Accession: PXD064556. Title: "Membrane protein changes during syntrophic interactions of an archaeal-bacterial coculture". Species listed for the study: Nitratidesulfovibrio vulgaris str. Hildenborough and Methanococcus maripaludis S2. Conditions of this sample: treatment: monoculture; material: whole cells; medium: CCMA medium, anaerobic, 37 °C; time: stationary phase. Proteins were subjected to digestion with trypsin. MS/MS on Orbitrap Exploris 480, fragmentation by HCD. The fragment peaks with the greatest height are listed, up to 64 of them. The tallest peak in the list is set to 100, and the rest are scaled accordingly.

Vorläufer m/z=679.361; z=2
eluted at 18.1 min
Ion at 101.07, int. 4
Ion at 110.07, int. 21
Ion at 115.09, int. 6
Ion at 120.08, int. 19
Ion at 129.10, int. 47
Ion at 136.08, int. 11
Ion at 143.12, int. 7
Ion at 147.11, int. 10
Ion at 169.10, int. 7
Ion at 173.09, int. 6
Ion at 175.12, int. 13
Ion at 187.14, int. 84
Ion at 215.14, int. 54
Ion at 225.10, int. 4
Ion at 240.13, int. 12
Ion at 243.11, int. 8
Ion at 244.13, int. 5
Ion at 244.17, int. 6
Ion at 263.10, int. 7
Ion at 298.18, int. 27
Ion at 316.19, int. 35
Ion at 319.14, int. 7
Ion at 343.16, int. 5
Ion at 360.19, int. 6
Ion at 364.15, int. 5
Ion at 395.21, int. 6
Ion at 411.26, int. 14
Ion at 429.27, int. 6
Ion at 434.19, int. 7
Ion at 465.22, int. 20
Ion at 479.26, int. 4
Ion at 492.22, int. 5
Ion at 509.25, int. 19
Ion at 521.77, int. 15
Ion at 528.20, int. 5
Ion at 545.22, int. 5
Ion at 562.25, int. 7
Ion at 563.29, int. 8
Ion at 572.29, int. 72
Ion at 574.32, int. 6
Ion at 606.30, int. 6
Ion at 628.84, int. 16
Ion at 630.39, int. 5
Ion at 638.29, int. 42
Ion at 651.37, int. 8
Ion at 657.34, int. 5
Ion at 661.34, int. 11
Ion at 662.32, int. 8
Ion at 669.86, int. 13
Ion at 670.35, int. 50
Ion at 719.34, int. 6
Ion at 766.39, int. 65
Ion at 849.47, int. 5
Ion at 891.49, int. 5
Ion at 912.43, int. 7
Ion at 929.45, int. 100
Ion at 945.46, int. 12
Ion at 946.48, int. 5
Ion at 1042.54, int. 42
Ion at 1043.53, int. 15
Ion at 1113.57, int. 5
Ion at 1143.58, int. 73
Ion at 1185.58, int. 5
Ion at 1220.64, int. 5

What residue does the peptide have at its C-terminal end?
The residue is arginine (R).

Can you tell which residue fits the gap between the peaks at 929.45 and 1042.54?
The observed gap, 113.09, agrees with the residue mass of leucine or isoleucine (L/I), 113.08.

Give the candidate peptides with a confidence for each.
TLTLYKENGYR, probability 99%

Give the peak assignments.
y7: 929.45
a2: 187.14
y9: 1143.58
y9++: 572.29
y6: 766.39
b2: 215.14
prec-H2O++: 670.35
y5: 638.29
y8: 1042.54
b3: 316.19
b3-H2O: 298.18
y7++: 465.22
y4: 509.25
y10++: 628.84
y8++: 521.77
b4-H2O: 411.26
y1: 175.12
imm(Y): 136.08
y9-H2O++: 563.29
y7-NH3: 912.43
b5-H2O: 574.32
y3: 395.21
b4: 429.27
b8-NH3: 946.48
y4-NH3: 492.22
b7: 849.47

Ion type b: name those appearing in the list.
b2, b3, b4 and b7.

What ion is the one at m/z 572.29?
You are looking at y9++ at m/z 572.29, which corresponds to the last 9 residues (TLYKENGYR), charge 2+.

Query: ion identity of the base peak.
The signal at m/z 929.45 corresponds to y7, namely the last 7 residues (YKENGYR), charge 1+.

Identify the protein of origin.
tRNA (guanine(37)-N(1))-methyltransferase (MMP0323, Q6M0E8, Methanococcus maripaludis), residues 163 to 173.